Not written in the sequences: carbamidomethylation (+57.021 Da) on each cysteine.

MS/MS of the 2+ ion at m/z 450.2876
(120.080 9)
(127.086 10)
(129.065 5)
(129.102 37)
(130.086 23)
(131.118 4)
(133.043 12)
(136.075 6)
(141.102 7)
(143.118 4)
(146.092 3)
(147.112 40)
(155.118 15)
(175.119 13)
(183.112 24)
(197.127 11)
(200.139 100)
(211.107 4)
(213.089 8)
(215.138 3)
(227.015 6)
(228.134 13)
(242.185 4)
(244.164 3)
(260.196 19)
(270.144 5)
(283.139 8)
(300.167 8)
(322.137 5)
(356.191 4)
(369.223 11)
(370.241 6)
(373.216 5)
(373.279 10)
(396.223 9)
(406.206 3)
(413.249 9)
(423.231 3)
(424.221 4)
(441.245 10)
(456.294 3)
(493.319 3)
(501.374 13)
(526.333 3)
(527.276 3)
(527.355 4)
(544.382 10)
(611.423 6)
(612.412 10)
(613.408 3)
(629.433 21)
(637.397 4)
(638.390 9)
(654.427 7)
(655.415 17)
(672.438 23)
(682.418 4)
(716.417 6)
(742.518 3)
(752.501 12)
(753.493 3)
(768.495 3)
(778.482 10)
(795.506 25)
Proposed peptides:
1. NLQK[Carbamyl]IIK, 0.90
Modified residues: carbamylation on K4
Backbone bonds with an ion: 5 of 6
Stretches of unproven order: N1-L2
Ion assignments:
(120.080 9) (none)
(127.086 10) (none)
(129.065 5) (none)
(129.102 37) (y1-H2O)
(130.086 23) (y1-NH3)
(131.118 4) (none)
(133.043 12) (none)
(136.075 6) (none)
(141.102 7) (none)
(143.118 4) (none)
(146.092 3) (none)
(147.112 40) (y1)
(155.118 15) (none)
(175.119 13) (none)
(183.112 24) (none)
(197.127 11) (none)
(200.139 100) (a2)
(211.107 4) (b2-NH3)
(213.089 8) (none)
(215.138 3) (none)
(227.015 6) (none)
(228.134 13) (b2)
(242.185 4) (y2-H2O)
(244.164 3) (none)
(260.196 19) (y2)
(270.144 5) (none)
(283.139 8) (none)
(300.167 8) (none)
(322.137 5) (none)
(356.191 4) (b3)
(369.223 11) (none)
(370.241 6) (none)
(373.216 5) (none)
(373.279 10) (y3)
(396.223 9) (none)
(406.206 3) (none)
(413.249 9) (LQK[Carbamyl] internal)
(423.231 3) (none)
(424.221 4) (none)
(441.245 10) (none)
(456.294 3) (none)
(493.319 3) (none)
(501.374 13) (none)
(526.333 3) (LQK[Carbamyl]I internal)
(527.276 3) (none)
(527.355 4) (y4-NH3)
(544.382 10) (y4)
(611.423 6) (none)
(612.412 10) (none)
(613.408 3) (none)
(629.433 21) (none)
(637.397 4) (none)
(638.390 9) (none)
(654.427 7) (none)
(655.415 17) (y5-NH3)
(672.438 23) (y5)
(682.418 4) (none)
(716.417 6) (none)
(742.518 3) (none)
(752.501 12) (none)
(753.493 3) (none)
(768.495 3) (y6-NH3)
(778.482 10) (none)
(795.506 25) (none)

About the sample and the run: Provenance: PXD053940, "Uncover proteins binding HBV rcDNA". The sample under study is from Homo sapiens. Recorded for this sample: strain: HepG2-NTCP-K7; material: cell extract; time: 5 min; extract: streptavidin bead pull-down, urea elution. Proteins were subjected to digestion with trypsin. How were the spectra acquired? On Orbitrap Exploris 480, using HCD.